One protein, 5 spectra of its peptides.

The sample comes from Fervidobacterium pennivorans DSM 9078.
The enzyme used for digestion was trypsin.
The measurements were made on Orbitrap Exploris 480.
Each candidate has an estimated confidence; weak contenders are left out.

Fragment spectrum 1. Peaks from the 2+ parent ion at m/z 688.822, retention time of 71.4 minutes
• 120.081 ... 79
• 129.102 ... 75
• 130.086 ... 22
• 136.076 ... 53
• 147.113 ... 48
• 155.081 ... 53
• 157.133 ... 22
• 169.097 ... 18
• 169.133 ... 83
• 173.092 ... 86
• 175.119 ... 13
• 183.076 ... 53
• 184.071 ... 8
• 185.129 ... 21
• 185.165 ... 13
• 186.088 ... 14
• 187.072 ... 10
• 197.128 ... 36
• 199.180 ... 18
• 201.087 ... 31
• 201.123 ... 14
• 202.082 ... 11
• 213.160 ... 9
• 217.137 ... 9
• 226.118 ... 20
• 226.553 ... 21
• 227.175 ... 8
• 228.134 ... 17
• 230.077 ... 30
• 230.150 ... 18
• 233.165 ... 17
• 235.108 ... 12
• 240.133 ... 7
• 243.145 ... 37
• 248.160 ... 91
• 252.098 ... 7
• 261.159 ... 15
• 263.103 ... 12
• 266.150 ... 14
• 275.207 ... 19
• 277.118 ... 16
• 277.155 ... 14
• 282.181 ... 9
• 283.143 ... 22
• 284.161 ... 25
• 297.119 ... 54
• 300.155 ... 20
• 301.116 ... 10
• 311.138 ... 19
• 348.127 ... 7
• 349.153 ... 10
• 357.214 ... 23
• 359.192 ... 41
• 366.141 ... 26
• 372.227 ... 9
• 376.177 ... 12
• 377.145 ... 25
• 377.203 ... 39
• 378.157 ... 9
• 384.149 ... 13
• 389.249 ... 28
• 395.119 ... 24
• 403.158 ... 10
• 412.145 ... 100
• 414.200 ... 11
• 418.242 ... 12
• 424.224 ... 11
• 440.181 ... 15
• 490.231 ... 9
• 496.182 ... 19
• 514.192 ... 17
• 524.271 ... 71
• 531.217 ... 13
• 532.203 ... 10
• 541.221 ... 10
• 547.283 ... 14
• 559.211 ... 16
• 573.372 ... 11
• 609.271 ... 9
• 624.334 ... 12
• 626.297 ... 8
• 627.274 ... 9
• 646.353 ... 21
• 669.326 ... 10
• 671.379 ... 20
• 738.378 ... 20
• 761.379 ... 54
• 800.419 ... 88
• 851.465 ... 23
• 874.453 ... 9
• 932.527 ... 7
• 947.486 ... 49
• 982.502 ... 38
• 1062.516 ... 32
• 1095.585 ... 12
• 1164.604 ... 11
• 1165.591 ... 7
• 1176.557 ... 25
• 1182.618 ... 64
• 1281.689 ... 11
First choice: EANDFIYFETK
Probability correct: 0.99
Explained peaks: imm(F) = 120.081, y1-H2O = 129.102, y1-NH3 = 130.086, imm(Y) = 136.076, y1 = 147.113, a2 = 173.092, b2-H2O = 183.076, int AN = 186.088, b2 = 201.087, int ND-CO = 202.082, int ND = 230.077, y2-H2O = 230.150, int FI-CO = 233.165, int DF-CO = 235.108, y2 = 248.160, int FI = 261.159, int DF = 263.103, int FE = 277.118, int IY = 277.155, int YF-CO = 283.143, b3-H2O = 297.119, int AND = 301.116, int YF = 311.138, y3-H2O = 359.192, int NDF = 377.145, y3 = 377.203, b4-H2O = 412.145, int FIY = 424.224, int YFE = 440.181, int NDFI = 490.231, y4 = 524.271, b5-H2O = 559.211, y5-H2O = 669.326, y6 = 800.419, y7 = 947.486, y8 = 1062.516, y9 = 1176.557

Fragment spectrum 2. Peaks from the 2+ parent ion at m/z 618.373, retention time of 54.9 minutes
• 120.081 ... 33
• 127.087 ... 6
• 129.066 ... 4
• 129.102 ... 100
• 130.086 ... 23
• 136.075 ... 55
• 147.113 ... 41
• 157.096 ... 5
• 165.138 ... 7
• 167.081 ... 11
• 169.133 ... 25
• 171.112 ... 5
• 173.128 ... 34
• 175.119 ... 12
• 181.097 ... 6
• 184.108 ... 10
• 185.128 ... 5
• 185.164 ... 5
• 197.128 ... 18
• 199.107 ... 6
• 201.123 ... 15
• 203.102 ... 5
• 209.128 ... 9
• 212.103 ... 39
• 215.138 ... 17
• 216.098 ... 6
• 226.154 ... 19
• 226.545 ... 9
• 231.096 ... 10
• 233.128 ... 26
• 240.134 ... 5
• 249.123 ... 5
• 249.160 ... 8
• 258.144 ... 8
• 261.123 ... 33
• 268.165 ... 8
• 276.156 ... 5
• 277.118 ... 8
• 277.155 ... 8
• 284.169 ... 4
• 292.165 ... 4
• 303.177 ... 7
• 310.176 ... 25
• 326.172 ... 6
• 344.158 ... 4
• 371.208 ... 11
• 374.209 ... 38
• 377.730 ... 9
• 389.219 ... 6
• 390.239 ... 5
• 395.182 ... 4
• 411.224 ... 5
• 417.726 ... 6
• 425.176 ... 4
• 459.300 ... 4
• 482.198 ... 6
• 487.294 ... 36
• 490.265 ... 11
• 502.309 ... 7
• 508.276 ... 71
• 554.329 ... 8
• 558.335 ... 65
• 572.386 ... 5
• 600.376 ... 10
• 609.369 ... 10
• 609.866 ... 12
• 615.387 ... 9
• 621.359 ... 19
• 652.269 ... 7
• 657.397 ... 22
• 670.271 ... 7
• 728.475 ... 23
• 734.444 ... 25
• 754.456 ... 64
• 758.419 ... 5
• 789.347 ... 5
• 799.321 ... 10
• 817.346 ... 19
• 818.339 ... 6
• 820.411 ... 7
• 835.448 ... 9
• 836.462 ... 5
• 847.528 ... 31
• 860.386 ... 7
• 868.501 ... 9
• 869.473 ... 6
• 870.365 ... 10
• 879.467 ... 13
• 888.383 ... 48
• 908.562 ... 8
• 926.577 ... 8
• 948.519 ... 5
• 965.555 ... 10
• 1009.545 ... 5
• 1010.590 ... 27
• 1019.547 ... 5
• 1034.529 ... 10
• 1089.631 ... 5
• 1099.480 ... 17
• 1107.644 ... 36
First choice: KPYILLPTYK
Probability correct: 0.99
Explained peaks: y1-H2O = 129.102, y1-NH3 = 130.086, imm(Y) = 136.075, y1 = 147.113, b2-NH3 = 209.128, b2 = 226.154, y2-H2O = 292.165, y2 = 310.176, b3-H2O = 371.208, int PYI = 374.209, b3 = 389.219, int YIL = 390.239, y3 = 411.224, int PYIL = 487.294, y4-H2O = 490.265, y4 = 508.276, y9(2+) = 554.329, int PYILL = 600.376, precursor-H2O(2+) = 609.369, precursor-H2O(2+) iso1 = 609.866, b5 = 615.387, y5 = 621.359, b6 = 728.475, y6 = 734.444, y7 = 847.528, b8-H2O = 908.562, b8 = 926.577, y8 = 1010.590, b9 = 1089.631, y9 = 1107.644
Further peaks fit a co-eluting peptide: TGEHGSTFAPNPVALAAGR, 3+, precursor 618.31. Ions: y1 = 175.119, y3 = 303.177, b4 = 425.176, b5 = 482.198, y6 = 558.335, y8 = 754.456, b8 = 817.346, y9 = 868.501, b9 = 888.383, y10 = 965.555, b11 = 1099.480

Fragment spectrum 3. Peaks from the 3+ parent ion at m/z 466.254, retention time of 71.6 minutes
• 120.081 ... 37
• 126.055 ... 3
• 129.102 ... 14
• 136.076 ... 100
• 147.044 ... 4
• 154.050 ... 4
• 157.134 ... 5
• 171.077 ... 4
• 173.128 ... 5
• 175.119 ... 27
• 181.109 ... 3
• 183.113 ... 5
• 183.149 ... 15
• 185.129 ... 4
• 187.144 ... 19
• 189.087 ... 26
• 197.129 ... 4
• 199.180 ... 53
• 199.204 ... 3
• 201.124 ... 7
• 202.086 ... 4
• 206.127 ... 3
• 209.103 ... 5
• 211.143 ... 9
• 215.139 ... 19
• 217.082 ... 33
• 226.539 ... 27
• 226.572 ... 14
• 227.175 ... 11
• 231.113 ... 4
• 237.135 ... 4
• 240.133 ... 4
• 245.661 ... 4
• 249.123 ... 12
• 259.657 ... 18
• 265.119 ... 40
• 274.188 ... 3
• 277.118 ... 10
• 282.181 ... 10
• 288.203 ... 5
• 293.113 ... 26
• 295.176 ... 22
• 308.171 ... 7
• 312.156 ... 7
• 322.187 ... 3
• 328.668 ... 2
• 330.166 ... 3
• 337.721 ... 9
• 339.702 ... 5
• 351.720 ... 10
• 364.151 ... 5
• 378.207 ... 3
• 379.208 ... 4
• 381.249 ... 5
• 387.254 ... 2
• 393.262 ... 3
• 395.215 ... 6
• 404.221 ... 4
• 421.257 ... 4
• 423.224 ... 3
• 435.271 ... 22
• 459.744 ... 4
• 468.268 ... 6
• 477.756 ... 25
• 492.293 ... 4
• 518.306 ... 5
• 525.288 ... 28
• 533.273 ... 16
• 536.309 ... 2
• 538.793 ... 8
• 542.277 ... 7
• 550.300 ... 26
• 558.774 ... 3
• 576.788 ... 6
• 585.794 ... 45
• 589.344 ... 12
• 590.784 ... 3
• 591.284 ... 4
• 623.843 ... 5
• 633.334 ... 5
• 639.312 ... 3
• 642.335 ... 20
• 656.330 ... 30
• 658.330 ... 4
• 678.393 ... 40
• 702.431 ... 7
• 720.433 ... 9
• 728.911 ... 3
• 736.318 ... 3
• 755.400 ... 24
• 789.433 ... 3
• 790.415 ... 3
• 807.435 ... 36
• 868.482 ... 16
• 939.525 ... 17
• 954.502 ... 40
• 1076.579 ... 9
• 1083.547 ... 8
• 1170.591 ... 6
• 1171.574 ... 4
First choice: LLSEFEKDFIR
Probability correct: 0.99
Explained peaks: imm(F) = 120.081, y1 = 175.119, a2 = 199.180, b2 = 227.175, y2 = 288.203, int LSE-H2O = 312.156, int LSE = 330.166, y5(2+) = 339.702, int SEF = 364.151, y6-H2O(2+) = 395.215, y6(2+) = 404.221, y3 = 435.271, y7(2+) = 477.756, y4-NH3 = 533.273, y8(2+) = 542.277, y4 = 550.300, y9-H2O(2+) = 576.788, y9(2+) = 585.794, y10-H2O(2+) = 633.334, y10(2+) = 642.335, y5 = 678.393, y6-NH3 = 790.415, y6 = 807.435, y7 = 954.502, y8 = 1083.547

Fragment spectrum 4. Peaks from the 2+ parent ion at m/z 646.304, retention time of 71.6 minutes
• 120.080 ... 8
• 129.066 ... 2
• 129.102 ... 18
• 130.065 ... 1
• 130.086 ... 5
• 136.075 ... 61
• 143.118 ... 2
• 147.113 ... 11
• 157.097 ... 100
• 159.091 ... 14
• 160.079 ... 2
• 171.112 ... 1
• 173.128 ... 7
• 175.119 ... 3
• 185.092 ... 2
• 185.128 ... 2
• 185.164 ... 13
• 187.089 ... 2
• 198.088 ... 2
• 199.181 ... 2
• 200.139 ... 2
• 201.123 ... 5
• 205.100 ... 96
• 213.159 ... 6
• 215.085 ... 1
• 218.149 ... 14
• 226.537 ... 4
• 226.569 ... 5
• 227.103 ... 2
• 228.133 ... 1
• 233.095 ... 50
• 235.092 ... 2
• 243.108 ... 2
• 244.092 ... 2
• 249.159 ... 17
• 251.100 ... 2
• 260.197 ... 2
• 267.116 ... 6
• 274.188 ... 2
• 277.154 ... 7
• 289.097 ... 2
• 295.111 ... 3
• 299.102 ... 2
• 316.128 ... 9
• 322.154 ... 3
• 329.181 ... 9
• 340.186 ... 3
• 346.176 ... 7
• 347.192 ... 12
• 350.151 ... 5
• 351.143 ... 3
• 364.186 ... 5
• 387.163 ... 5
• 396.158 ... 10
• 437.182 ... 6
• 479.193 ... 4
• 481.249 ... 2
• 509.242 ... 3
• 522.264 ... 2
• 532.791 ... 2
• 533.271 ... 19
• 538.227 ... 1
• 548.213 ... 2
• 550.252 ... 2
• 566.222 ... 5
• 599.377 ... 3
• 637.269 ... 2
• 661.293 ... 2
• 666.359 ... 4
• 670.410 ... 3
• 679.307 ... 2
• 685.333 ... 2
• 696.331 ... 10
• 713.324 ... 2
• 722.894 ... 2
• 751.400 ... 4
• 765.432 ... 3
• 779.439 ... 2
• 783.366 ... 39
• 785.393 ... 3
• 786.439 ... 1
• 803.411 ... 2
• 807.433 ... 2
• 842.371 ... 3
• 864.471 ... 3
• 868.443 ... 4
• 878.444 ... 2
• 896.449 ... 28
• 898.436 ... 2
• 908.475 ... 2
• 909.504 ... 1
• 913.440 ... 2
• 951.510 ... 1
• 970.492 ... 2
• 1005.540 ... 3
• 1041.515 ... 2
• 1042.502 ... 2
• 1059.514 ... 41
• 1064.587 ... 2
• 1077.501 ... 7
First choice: TMYLSYWEAK
Probability correct: 0.99
Explained peaks: y1-H2O = 129.102, y1-NH3 = 130.086, imm(Y) = 136.075, y1 = 147.113, imm(W) = 159.091, y2-H2O = 200.139, y2-NH3 = 201.123, a2 = 205.100, b2-H2O = 215.085, y2 = 218.149, b2 = 233.095, int YL-CO = 249.159, int SY = 251.100, int MY-CO = 267.116, int YL = 277.154, int MY = 295.111, int WE = 316.128, int YW-CO = 322.154, y3-H2O = 329.181, int YLS-H2O = 346.176, y3 = 347.192, int YW = 350.151, int YLS = 364.186, int WEA = 387.163, b3 = 396.158, int SYW = 437.182, int YWE = 479.193, a4 = 481.249, b4 = 509.242, y4 = 533.271, int SYWE = 566.222, y5-NH3 = 679.307, y5 = 696.331, y6 = 783.366, y7-H2O = 878.444, y7 = 896.449, y8 = 1059.514

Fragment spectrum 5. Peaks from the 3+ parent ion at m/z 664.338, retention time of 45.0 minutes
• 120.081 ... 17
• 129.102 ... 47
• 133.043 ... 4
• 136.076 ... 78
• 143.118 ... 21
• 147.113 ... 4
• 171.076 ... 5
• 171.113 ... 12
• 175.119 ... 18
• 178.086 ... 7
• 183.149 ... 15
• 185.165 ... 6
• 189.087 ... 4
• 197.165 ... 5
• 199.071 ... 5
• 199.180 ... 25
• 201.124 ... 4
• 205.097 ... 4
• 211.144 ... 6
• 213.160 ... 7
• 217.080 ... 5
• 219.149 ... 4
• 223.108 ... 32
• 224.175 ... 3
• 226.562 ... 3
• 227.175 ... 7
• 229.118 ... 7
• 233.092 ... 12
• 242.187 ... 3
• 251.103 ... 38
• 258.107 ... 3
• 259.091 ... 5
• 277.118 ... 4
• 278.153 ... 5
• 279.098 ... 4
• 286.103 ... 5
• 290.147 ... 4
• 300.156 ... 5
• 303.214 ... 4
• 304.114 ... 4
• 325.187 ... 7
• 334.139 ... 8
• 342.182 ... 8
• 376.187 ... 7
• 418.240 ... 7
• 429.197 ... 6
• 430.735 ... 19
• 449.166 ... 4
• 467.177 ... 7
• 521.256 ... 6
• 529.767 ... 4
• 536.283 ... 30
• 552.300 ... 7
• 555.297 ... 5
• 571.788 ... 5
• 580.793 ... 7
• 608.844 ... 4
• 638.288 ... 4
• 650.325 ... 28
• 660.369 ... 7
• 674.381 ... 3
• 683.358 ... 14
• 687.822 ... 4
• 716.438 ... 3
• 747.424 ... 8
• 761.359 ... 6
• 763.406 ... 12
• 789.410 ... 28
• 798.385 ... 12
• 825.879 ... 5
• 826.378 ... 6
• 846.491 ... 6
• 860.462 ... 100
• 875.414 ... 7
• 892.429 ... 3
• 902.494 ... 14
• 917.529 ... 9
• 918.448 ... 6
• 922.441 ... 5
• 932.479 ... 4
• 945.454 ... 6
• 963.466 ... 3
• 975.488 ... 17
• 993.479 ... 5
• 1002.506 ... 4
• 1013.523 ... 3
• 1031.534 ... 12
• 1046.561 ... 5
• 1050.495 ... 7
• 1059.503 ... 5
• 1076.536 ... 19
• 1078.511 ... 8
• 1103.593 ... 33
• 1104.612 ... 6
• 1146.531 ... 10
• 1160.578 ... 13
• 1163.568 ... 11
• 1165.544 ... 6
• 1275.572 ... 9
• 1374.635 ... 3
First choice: KLVEFVESNFDGAHKDR
Probability correct: 0.99
Explained peaks: imm(F) = 120.081, y1 = 175.119, b2-H2O = 224.175, b2 = 242.187, y4(2+) = 278.153, y2 = 290.147, y6(2+) = 342.182, y3 = 418.240, y4 = 555.297, y11(2+) = 638.288, y6 = 683.358, y12(2+) = 687.822, b6 = 716.438, y13(2+) = 761.359, y7 = 798.385, y14(2+) = 825.879, y14(2+) iso1 = 826.378, y15(2+) = 875.414, y8 = 945.454, b9 = 1046.561, y9 = 1059.503, y10 = 1146.531, y11 = 1275.572, y12 = 1374.635
Further peaks fit a co-eluting peptide: YSTDPINPYTR, 2+, precursor 663.82. Ions: b2 = 251.103, b4 = 467.177, y4 = 536.283, y5 = 650.325, y6 = 763.406, y7 = 860.462, y8 = 975.488, y9 = 1076.536, y10 = 1163.568

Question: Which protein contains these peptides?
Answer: Uncharacterized protein (Ferpe_0003, H9U9H3).

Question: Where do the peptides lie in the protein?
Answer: TMYLSYWEAK (111-120), EANDFIYFETK (458-468), LLSEFEKDFIR (476-486), KLVEFVESNFDGAHKDR (498-514), KPYILLPTYK (525-534).

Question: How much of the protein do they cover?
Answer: Covered: 59 of 625 residues = 9%.